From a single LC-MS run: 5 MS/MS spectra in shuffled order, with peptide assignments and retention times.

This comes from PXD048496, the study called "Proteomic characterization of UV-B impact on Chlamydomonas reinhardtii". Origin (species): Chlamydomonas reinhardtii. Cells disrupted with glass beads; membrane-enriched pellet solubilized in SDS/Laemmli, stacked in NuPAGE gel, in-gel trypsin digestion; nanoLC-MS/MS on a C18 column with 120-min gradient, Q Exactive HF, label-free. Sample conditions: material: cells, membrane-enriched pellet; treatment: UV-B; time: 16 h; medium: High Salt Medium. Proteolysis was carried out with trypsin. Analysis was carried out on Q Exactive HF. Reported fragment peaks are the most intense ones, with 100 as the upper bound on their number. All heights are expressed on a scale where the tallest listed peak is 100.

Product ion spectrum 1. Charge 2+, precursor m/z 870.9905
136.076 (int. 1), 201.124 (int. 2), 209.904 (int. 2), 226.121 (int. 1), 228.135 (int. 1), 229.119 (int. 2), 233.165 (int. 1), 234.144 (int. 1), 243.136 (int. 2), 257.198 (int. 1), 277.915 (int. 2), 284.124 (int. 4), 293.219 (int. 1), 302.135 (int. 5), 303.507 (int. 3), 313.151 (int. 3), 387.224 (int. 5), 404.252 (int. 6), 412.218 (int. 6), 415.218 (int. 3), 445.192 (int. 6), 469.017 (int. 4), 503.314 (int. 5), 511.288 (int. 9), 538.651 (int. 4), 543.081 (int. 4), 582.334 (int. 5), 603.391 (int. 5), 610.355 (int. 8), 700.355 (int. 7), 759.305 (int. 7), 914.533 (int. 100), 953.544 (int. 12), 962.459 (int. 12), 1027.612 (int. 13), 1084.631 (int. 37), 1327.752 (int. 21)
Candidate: VSDIELGIPSQVVVASK - firm
Ions assigned:
234.144  y2 +SK
404.252  y4 +VA
503.314  y5 +V
914.533  y9
1027.612  y10 +I
1084.631  y11 +G
302.135  b3 +VSD
415.218  b4 +I
387.224  y4-17
284.124  b3-18
201.124  int(DI-28)
228.135  int(QV)
229.119  int(DI)
313.151  int(PSQ)
412.218  int(PSQV)
445.192  int(SDIE)
511.288  int(PSQVV)
610.355  int(PSQVVV)
RT (min): 58.4

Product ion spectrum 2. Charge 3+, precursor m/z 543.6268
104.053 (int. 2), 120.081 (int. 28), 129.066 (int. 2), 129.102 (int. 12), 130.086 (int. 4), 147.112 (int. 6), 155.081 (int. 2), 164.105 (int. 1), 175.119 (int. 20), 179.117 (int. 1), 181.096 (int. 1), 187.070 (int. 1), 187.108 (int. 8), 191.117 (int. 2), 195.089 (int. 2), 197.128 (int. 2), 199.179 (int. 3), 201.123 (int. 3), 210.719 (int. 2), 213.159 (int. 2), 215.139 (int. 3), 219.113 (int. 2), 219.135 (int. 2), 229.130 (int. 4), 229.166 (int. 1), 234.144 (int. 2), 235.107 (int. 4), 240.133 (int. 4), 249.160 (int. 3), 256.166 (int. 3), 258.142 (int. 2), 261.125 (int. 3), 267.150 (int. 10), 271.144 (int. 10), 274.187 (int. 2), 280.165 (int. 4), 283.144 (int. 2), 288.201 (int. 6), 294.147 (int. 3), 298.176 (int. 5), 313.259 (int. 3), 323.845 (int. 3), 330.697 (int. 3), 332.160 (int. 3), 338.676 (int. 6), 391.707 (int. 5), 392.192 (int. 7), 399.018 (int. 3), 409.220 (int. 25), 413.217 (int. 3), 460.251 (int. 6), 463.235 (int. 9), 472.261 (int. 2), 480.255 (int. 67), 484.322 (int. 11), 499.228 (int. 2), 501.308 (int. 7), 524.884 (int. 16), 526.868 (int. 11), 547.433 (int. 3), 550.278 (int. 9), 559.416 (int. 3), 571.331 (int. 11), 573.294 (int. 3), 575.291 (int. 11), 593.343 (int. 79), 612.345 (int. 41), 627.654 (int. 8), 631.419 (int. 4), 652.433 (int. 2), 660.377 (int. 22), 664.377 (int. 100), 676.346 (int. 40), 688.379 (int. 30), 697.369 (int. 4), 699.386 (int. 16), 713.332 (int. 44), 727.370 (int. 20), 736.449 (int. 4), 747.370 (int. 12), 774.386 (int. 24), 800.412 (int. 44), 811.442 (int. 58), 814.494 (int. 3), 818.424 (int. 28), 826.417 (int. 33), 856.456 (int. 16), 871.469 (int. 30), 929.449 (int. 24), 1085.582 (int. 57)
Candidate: KLATSDTTFALAYAR - firm
Ions assigned:
175.119  y1 +R
409.220  y3 +YA
480.255  y4 +A
593.343  y5 +L
664.377  y6 +A
811.442  y7 +F
501.308  b5
818.424  b8 +DTT
229.130  y2-17
392.192  y3-17
463.235  y4-17
800.412  b8-18
191.117  int(FA-28)
219.113  int(FA)
235.107  int(AY)
256.166  int(ALA)
120.081  Imm-F
RT (min): 35.5

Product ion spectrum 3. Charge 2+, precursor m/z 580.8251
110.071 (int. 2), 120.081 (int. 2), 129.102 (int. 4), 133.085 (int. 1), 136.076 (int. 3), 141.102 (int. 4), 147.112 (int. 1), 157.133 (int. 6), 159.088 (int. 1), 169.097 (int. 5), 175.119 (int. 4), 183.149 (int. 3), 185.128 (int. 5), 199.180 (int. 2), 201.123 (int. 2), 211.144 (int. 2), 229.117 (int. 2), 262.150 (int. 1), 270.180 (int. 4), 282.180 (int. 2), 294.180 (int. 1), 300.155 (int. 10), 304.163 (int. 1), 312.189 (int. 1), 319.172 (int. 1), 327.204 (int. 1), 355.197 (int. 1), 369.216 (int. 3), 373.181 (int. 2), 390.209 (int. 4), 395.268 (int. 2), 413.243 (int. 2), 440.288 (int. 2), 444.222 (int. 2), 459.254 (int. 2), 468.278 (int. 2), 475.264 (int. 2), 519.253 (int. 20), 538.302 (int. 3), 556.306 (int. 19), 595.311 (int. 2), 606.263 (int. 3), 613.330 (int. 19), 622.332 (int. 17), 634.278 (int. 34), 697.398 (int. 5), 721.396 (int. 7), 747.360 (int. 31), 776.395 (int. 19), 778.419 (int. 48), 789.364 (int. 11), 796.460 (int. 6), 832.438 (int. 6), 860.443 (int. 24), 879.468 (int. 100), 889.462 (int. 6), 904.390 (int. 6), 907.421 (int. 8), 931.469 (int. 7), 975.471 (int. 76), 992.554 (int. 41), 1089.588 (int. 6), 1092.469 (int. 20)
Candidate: APITGVFVNSR - firm
Ions assigned:
175.119  y1 +R
262.150  y2 +S
475.264  y4 +VN
622.332  y5 +F
721.396  y6 +V
778.419  y7 +G
879.468  y8 +T
992.554  y9 +I
1089.588  y10 +P
169.097  b2 +AP
282.180  b3 +I
141.102  a2
294.180  int(PIT-18)
304.163  int(GVF)
312.189  int(PIT)
369.216  int(PITG)
468.278  int(PITGV)
120.081  Imm-F
Likely interfering peptide: AIDLIDEAGSR/2 at m/z 580.30, with b2 185.128, b3 300.155, y3 319.172, y4 390.209, y5 519.253, y6 634.278, y7 747.360, y8 860.443, y9 975.471
RT (min): 29.6

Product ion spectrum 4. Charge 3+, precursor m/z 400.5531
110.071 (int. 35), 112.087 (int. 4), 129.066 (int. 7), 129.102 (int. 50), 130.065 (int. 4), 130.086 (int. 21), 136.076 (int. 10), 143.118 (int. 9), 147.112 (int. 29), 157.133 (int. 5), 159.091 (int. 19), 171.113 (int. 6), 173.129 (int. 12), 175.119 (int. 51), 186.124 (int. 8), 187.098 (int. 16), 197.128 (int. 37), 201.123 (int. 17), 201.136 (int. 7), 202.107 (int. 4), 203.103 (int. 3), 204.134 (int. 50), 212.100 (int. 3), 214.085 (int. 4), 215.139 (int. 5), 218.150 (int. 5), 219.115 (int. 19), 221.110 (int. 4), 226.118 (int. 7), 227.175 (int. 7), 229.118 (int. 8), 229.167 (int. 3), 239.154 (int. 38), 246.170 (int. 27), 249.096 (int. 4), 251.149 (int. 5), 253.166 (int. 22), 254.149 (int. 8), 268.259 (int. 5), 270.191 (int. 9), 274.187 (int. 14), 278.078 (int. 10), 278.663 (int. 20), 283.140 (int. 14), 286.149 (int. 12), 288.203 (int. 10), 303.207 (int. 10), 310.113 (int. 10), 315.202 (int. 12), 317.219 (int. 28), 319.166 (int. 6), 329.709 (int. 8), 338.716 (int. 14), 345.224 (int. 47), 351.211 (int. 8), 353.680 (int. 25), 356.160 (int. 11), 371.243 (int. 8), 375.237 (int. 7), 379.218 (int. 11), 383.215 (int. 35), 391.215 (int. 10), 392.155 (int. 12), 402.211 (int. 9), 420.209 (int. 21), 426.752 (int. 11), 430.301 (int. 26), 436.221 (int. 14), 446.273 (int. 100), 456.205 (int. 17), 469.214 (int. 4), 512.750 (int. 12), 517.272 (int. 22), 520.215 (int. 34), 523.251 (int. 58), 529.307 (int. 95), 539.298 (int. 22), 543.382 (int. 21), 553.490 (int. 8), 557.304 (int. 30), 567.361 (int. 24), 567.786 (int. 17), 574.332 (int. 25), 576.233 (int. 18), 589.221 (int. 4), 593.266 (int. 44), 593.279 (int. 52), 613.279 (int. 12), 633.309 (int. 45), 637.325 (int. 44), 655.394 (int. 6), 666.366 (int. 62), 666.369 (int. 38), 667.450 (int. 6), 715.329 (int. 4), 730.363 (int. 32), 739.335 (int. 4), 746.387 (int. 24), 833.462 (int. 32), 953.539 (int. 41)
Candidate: M(+15.99)VTGDHLLIGK - firm
Ions assigned:
147.112  y1 +K
204.134  y2 +G
317.219  y3 +I
430.301  y4 +L
543.382  y5 +L
426.752  y8^2 +GDH
953.539  y9 +T
129.102  y1-18
130.086  y1-17
186.124  y2-18
456.205  b5-64
593.266  b6-64
219.115  a2
379.218  precursor-64^3
110.071  Imm-H
RT (min): 16.7

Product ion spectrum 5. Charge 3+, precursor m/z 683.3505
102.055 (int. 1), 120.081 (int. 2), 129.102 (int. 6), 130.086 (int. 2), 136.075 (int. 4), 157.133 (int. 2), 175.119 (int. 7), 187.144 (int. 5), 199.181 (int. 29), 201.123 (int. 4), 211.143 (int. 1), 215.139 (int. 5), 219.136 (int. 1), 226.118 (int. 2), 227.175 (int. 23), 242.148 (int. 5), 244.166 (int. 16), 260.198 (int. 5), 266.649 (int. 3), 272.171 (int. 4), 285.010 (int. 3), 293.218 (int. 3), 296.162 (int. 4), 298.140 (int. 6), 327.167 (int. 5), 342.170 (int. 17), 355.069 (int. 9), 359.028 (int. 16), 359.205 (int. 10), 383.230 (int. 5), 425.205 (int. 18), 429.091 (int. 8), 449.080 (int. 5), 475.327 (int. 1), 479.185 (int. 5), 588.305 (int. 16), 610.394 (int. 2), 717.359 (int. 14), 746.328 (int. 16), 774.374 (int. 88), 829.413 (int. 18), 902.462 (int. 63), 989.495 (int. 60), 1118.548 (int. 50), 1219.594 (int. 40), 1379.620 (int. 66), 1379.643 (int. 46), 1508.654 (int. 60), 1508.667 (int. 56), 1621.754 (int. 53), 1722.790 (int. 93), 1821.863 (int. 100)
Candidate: LIVTIEC(+57.02)TESKGEGATPSR - firm
Ions assigned:
175.119  y1 +R
359.205  y3 +PS
588.305  y6 +GAT
717.359  y7 +E
774.374  y8 +G
902.462  y9 +K
989.495  y10 +S
1118.548  y11 +E
1219.594  y12 +T
1379.620  y13 +C(+57.02)
1508.667  y14 +E
1621.754  y15 +I
1722.790  y16 +T
1821.863  y17 +V
227.175  b2 +LI
746.328  y14-17^2
199.181  a2
187.144  int(TI-28)
201.123  int(VT)
215.139  int(TI)
327.167  int(GATP)
102.055  Imm-E
RT (min): 21.0